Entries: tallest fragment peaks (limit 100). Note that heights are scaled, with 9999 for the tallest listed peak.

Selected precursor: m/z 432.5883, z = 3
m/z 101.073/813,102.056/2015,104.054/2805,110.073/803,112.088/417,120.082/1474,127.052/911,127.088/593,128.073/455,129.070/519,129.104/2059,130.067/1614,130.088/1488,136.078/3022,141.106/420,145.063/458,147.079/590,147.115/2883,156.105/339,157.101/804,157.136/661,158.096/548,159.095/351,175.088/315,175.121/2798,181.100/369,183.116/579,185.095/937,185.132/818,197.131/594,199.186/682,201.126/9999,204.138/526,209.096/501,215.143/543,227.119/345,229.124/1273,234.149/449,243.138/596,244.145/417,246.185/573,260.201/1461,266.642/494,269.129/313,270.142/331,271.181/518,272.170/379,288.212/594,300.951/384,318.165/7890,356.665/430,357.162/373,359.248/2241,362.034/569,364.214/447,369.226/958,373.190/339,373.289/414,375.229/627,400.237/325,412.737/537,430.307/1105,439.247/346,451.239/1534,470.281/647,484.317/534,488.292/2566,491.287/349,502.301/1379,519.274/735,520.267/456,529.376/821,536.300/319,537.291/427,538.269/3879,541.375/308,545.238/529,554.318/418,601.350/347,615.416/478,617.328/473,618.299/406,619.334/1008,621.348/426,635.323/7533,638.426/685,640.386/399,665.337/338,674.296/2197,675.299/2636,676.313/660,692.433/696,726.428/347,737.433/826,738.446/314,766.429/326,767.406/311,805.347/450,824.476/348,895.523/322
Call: SSLLASPGHISVK
Match confidence: about even, 50%
Runners-up: none found
Measured neutral mass: 1294.743 Da
Labelled peaks: imm. H at 110.073, y1-H2O at 129.104, y1-NH3 at 130.088, a2 at 147.079, y1 at 147.115, y4-NH3++ at 215.143, y2 at 246.185, y7++ at 369.226, y8++ at 412.737, y9-H2O++ at 439.247, y6 at 640.386, y7 at 737.433, y8 at 824.476, y9 at 895.523

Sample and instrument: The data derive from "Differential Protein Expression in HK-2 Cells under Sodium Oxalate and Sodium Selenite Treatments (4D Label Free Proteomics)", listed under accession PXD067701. This one is from Homo sapiens. Digestion protease: trypsin. Acquisition details: instrument Q Exactive, fragmentation HCD.